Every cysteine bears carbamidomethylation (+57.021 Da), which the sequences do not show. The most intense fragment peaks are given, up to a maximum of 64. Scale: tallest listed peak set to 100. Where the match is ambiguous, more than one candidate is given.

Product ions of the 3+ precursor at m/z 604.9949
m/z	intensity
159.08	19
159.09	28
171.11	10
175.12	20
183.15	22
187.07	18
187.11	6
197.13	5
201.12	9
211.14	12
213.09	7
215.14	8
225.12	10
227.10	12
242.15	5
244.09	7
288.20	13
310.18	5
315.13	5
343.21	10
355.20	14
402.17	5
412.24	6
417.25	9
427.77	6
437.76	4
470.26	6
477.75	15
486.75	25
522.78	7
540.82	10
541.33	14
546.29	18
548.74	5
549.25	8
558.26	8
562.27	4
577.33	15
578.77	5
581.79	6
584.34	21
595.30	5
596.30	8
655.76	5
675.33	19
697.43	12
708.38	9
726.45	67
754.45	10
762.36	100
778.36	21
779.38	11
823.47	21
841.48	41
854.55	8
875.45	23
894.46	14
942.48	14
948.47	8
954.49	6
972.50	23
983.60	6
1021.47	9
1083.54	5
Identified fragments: 171.11 internal-LG, 175.12 y1+, 201.12 internal-LS, 211.14 b2-NH3+, 244.09 internal-NE, 288.20 y2+, 355.20 internal-LGSP, 412.24 b8-H2O++, 417.25 y3+, 470.26 internal-NELL, 477.75 y8-H2O++, 486.75 y8++, 546.29 y4+, 584.34 b5+, 675.33 y5+, 697.43 b6+, 726.45 a7+, 754.45 b7+, 762.36 y6+, 823.47 b8-H2O+, 841.48 b8+, 875.45 y7+, 954.49 y8-H2O+, 972.50 y8+
Leading candidate: KVNELLGSPLSEEELR
Posterior probability: 0.99
Modified residues: none
Theoretical neutral mass: 1811.9629 Da
Precursor error: -0.0 ppm
From protein: 4-diphosphocytidyl-2-C-methyl-D-erythritol kinase (ispE, O67060)
Location: 106-121
Species: Aquifex aeolicus
Neutral mass: 1811.963 Da

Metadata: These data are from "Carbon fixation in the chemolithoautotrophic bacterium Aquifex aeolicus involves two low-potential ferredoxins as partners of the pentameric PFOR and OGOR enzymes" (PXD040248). The sample under study is from Aquifex aeolicus. Sample conditions: strain: VF5; material: cells; medium: SME mineral medium with thiosulfate under H2/CO2; time: late exponential phase; extract: total protein extract (5% SDS), S-Trap digestion. The protein sample was treated with trypsin for digestion. Acquisition details: instrument Q Exactive, fragmentation HCD.